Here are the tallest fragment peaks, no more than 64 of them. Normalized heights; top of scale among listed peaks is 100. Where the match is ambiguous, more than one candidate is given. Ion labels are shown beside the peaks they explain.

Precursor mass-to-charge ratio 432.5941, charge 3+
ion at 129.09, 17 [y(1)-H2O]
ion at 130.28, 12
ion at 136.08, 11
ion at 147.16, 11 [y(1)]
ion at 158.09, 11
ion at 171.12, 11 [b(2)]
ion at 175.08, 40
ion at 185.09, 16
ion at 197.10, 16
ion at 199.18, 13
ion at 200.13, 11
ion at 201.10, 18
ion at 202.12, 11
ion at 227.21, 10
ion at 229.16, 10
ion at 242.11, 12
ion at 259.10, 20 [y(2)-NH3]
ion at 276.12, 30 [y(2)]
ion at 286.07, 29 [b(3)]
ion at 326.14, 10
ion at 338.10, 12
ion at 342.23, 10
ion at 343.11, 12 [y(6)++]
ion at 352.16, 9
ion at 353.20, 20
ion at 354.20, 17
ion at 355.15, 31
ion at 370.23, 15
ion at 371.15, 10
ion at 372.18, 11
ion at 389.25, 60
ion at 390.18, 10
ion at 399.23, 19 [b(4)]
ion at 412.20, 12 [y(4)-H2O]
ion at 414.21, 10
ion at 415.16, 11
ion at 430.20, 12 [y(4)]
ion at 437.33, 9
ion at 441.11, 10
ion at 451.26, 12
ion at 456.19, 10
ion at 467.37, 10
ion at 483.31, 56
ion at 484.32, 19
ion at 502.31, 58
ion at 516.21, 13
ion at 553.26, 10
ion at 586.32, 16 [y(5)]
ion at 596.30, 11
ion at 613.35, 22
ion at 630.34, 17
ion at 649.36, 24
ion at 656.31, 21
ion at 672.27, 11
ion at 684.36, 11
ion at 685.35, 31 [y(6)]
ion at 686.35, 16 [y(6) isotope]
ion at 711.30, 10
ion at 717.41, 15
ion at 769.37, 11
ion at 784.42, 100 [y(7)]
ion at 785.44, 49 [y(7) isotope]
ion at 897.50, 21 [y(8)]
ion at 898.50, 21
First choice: IGDLIVVRPGEK
Confidence in the match: 99%
Calculated mass: 1294.7609 Da
Error: -0.3 ppm
Intensity explained: 33%
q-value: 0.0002
Organism: Trichodesmium erythraeum
Precursor neutral mass: 1294.760 Da

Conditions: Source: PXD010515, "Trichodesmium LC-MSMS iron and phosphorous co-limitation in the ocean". The sample was sourced from Trichodesmium erythraeum IMS101. The proteins underwent trypsin digestion. Analysis was carried out on Orbitrap Fusion. Fragments were measured at unit resolution, so match them within 0.5 m/z.